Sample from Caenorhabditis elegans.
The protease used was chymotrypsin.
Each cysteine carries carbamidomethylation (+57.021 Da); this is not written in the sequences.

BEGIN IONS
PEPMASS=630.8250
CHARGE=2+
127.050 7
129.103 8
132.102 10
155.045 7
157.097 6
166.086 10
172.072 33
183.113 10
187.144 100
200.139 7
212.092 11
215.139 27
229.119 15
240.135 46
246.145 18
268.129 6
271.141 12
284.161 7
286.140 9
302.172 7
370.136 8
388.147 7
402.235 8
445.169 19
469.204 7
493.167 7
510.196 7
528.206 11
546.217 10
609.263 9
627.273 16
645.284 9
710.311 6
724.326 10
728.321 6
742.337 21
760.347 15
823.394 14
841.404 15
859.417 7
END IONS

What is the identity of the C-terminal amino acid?
Leucine or isoleucine, i.e. L/I.

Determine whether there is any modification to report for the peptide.
None to report.

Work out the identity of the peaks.
132.10 y1, 246.15 y2, 402.24 y4, 215.14 b2, 302.17 b3, 760.35 b8, 859.42 b9, 229.12 y2-NH3, 286.14 y3-NH3, 284.16 b3-H2O, 742.34 b8-H2O, 841.40 b9-H2O, 187.14 a2, 129.10 internal-VG-CO, 157.10 internal-VG, 172.07 internal-NG, 271.14 internal-VGN, 388.15 internal-NGDT

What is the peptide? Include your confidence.
TISANGDTVVGNL (99%)

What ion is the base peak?
Peak at m/z 187.144, assigned a2: the first 2 residues (TI), charge 1+, minus CO.

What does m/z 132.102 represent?
The ion y1 gives the peak at m/z 132.102; it corresponds to the last residue (L), charge 1+.

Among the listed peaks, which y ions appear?
y1, y2 and y4.